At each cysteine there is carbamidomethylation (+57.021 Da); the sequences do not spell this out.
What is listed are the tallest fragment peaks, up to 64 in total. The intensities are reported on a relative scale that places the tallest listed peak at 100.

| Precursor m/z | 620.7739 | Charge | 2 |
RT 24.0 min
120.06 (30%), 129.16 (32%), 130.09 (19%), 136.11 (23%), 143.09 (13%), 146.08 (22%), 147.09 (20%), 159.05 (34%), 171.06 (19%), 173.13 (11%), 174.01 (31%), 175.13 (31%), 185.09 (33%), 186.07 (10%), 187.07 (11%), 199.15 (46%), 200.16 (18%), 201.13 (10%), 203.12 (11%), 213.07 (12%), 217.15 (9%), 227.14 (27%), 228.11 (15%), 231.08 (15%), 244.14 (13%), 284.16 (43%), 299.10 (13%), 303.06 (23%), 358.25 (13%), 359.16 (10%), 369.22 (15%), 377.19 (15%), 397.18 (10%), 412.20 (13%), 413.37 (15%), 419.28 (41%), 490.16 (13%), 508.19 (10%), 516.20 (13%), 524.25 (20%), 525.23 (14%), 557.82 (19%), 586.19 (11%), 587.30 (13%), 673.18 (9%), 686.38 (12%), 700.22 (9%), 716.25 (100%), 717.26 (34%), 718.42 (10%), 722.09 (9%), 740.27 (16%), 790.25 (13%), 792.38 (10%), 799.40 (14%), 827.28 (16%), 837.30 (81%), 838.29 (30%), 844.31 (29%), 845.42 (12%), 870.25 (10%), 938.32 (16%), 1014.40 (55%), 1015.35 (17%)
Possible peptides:
* (+42.01)-METPSEFTEK | high
PTMs: acetylation on the N-terminus | Molecular formula: C53H81N11O21S | Error: +0.3 ppm | Share of listed intensity explained: 28% | Backbone bonds with an ion: 7 of 9 | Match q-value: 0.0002 | Neutral mass: 1239.533 Da | Residues the ladder does not order: S5-E6, T8-E9
Assignments: {"837.30": "y7", "419.28": "y7²⁺", "129.16": "y1-H2O", "174.01": "b1", "838.29": "y7 M+1", "120.06": "imm(F)", "303.06": "b2", "146.08": "a1", "147.09": "y1", "524.25": "y4", "740.27": "y6", "938.32": "y8", "377.19": "y3"}

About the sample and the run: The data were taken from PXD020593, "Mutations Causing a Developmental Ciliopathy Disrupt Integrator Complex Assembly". The study covers Drosophila melanogaster and Homo sapiens. Recorded for this sample: strain: S2. Proteolytic enzyme: trypsin. Mass spectrometer used: Orbitrap Fusion. The fragment scans are low resolution (about ±0.5 m/z).